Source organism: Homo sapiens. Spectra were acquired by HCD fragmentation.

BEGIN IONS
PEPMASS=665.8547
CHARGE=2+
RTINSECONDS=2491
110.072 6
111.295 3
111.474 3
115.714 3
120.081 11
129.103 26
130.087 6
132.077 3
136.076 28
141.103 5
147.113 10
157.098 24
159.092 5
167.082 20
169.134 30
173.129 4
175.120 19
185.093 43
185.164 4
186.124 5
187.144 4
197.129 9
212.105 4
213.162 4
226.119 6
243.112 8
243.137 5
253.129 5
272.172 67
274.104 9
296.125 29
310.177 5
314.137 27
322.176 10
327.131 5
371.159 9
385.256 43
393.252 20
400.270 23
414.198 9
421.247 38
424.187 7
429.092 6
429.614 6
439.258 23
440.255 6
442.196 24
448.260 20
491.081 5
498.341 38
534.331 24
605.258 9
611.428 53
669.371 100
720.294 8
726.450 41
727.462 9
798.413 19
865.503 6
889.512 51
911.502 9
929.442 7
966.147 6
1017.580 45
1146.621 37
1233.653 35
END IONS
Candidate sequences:
#1 PSEGAYDIILPR 0.99
Modified residues: none | Formula: C60H95N15O19 | Calculated mass: 1329.6929 Da | Matched intensity: 56% | From protein: G-protein coupled receptor family C group 5 member C (GPRC5C, Q9NQ84) | Protein's organism: Homo sapiens
Matched peaks:
- y1, 175.120
- y2, 272.172
- y3, 385.256
- y4, 498.341
- y5, 611.428
- y6, 726.450
- y7, 889.512
- y9, 1017.580
- y10, 1146.621
- y11, 1233.653
- b2, 185.093
- b3, 314.137
- b4, 371.159
- b5, 442.196
- b6, 605.258
- b7, 720.294
- b2-H2O, 167.082
- b3-H2O, 296.125
- b5-H2O, 424.187
- a2, 157.098
- a5, 414.198
- internal SEG, 274.104
- Y immonium, 136.076